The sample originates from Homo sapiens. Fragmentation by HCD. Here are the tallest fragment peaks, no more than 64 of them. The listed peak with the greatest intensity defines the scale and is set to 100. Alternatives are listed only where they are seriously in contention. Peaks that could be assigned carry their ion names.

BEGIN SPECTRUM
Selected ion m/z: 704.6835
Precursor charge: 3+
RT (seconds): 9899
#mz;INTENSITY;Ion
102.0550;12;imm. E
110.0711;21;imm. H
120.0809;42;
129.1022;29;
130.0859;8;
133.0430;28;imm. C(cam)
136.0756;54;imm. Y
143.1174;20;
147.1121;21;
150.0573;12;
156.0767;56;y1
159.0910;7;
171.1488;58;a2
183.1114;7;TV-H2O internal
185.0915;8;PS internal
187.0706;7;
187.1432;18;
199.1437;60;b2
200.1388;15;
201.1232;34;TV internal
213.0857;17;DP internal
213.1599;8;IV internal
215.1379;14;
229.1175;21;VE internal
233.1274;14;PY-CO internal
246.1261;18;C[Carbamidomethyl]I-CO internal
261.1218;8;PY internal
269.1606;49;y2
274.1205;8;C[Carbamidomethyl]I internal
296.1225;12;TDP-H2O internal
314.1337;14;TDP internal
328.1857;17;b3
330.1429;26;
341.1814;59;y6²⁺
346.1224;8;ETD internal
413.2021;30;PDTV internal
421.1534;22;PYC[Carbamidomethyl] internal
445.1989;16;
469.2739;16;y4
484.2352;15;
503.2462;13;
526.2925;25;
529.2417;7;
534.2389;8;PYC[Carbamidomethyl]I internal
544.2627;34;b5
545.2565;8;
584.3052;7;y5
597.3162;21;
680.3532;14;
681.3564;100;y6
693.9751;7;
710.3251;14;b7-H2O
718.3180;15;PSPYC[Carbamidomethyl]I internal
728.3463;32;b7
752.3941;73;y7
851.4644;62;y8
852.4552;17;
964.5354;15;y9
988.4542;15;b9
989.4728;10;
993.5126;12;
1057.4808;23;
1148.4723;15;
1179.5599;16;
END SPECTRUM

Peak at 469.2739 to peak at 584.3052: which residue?
That is a gap of 115.0313, so it matches aspartate (D) (residue mass 115.0269).

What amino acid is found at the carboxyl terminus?
Histidine, H.

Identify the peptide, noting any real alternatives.
VVETDPSPYC[Carbamidomethyl]IVAPDTVIH (99%)

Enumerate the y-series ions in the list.
y1, y2, y4, y5, y6, y7, y8 and y9.

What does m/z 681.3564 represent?
mz=681.3564; ion=y6; description=the last 6 residues (PDTVIH), charge 1+

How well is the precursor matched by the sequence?
Since the calculated m/z is 704.6821, the error works out to +2.0 ppm.

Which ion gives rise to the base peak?
m/z 681.3564, ion y6, the last 6 residues (PDTVIH), charge 1+.